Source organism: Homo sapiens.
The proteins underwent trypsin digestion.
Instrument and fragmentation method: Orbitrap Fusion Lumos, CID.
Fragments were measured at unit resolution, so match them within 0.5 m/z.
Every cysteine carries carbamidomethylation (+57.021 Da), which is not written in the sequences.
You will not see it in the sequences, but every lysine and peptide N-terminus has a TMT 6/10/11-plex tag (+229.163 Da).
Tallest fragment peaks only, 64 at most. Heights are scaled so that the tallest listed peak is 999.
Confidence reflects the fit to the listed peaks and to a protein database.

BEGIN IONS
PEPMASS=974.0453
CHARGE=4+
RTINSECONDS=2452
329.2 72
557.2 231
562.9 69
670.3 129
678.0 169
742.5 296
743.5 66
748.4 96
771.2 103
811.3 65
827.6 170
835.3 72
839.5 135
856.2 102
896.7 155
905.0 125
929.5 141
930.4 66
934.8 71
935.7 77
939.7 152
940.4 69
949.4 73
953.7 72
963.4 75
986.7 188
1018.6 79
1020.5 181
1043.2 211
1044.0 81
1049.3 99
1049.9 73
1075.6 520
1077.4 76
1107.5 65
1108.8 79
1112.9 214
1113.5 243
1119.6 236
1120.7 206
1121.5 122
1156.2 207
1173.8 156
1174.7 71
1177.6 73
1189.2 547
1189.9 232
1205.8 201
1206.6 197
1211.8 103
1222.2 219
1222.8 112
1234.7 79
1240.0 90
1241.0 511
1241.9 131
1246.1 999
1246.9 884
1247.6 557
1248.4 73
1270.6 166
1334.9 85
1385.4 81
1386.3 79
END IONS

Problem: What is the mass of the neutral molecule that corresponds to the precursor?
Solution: 3892.152 Da = 4 × (m/z − 1.00728).

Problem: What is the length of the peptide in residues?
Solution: 29 residues.

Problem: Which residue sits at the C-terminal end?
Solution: R (arginine).

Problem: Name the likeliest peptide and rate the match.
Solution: VVELPKTEEGLGFNIMGGKEQNSPIYISR, 0.99

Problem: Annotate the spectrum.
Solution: 1189.2 = y28^3 | 1075.6 = y25^3 | 742.5 = b9^2 | 1119.6 = b25^3 | 557.2 = b3 | 1043.2 = b15^2 or y24^3 | 1156.2 = y27^3 | 1205.8 = y20^2 | 986.7 = b14^2 | 1020.5 = b22^3 | 827.6 = b11^2 | 678.0 = b8^2 | 1270.6 = y21^2 | 1173.8 = b26^3 | 939.7 = b20^3 | 929.5 = b13^2 | 839.5 = y13^2 | 670.3 = b4 | 905.0 = y14^2 | 771.2 = b10^2 | 856.2 = b12^2 | 1049.3 = b23^3 | 748.4 = y6 | 1334.9 = y22^2 | 1385.4 = y23^2 | 1018.6 = y16^2 | 1108.8 = b16^2 | 1077.4 = y9 | 949.4 = y8 | 835.3 = y7 | 329.2 = b1 | 562.9 = b6^2

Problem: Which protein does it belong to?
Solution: Protein lin-7 homolog C (LIN7C, Q9NUP9), residues 93 to 121.